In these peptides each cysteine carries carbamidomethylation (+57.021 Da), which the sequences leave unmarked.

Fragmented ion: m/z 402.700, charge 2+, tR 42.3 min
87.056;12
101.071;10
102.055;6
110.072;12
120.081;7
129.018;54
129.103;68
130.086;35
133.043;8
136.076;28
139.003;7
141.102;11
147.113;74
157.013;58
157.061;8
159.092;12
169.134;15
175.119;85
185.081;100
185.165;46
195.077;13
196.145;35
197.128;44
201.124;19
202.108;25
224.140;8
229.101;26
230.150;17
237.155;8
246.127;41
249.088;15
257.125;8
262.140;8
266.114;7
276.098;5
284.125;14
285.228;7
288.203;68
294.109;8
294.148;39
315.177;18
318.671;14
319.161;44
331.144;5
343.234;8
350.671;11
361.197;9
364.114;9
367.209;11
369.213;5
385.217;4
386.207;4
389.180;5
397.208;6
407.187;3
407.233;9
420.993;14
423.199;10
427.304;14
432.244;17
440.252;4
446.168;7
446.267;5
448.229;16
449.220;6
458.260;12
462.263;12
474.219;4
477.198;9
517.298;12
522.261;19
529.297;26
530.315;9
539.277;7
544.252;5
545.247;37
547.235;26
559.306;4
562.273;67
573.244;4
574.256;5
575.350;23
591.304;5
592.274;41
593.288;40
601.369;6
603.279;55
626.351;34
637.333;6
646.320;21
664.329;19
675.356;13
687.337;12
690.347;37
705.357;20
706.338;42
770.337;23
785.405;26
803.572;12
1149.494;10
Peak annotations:
| m/z | ion |
|---|---|
| 147.113 | y1 |
| 294.148 | y2 |
| 407.233 | y3 |
| 522.261 | y4 |
| 593.288 | y5 |
| 690.347 | y6 |
| 129.103 | y1-H2O |
| 130.086 | y1-NH3 |
| 230.150 | y2-CH4SO |
| 343.234 | y3-CH4SO |
| 458.260 | y4-CH4SO |
| 529.297 | y5-CH4SO |
| 626.351 | y6-CH4SO |
| 195.077 | b2-NH3 |
| 266.114 | b3-NH3 |
| 87.056 | a1 |
Ranked matches:
1) NPADIM(+15.99)K, probable
Theoretical neutral mass: 803.3847 Da; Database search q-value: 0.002; Residues whose order the peaks leave open: none
Probable second peptide in the scan: VICIGDK, 2+, precursor 402.72. Ions: y2 262.140, y3 319.161, y4 432.244, y5 592.274, y6 705.357

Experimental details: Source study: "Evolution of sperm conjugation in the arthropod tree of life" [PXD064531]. Conditions of this sample: organism: Cuerna striata; material: spermatostyles (pooled from several males); extract: SDS-PAGE gel slice, in-gel tryptic digest; fraction: gel slice 3. The sample was digested using trypsin. These spectra were measured on Orbitrap Fusion Lumos.